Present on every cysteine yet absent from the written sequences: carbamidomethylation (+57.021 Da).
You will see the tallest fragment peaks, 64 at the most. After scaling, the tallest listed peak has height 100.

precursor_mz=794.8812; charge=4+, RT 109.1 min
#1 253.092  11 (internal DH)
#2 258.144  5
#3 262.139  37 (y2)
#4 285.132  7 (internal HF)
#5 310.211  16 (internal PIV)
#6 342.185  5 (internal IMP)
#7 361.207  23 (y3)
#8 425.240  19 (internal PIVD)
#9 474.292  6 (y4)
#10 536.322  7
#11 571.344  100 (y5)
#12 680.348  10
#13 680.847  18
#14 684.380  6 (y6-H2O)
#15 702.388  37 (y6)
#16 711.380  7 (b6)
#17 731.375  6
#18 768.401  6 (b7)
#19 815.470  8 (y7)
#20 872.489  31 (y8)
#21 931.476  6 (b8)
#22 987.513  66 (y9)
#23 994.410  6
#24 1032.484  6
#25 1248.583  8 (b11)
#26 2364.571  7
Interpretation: VLVDHFGYTTDGKHEQDM[+15.9949]VN[+0.9840]GIMPIVDK with an M+1 precursor [high]
PTMs: oxidation on M18 and deamidation on N20; Formula: C139H215N35O46S2; Monoisotopic mass: 3174.5002 Da; Matched intensity: 86%; Bond coverage: 12 of 27

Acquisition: Protein digestion was performed with trypsin. Instrument for these spectra: Q Exactive Plus.